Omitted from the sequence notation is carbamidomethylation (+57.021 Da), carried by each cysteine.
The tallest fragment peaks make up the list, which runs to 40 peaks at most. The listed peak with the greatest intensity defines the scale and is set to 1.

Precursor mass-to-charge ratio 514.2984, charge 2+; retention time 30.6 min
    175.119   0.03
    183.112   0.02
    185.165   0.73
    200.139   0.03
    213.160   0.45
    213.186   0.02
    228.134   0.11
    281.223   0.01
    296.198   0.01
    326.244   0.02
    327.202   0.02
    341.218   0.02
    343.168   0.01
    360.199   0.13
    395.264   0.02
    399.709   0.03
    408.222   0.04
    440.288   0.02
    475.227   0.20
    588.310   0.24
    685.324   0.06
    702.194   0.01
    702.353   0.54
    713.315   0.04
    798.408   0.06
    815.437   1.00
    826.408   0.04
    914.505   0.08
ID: LVLNIDNAR
Assignment confidence: 99%
Modifications: none | Elemental formula: C44H78N14O14 | Calculated monoisotopic mass: 1026.5822 Da | Error: +0.1 ppm | Matched intensity: 95% | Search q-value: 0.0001 | Measured neutral mass: 1026.582 Da
Fragment ions:
y1 175.119
a2 185.165
internal-LN-CO 200.139
b2 213.160
internal-LN 228.134
b3 326.244
internal-VLN 327.202
internal-LNI 341.218
y3 360.199
y7-NH3^2 399.709
y7^2 408.222
b4 440.288
y4 475.227
y5 588.310
y6-NH3 685.324
y6 702.353
y7-NH3 798.408
y7 815.437
y8 914.505

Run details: Sample origin: Scophthalmus maximus. Cleaved with trypsin. The fragmentation method was HCD, and the measurements were made on Q Exactive HF.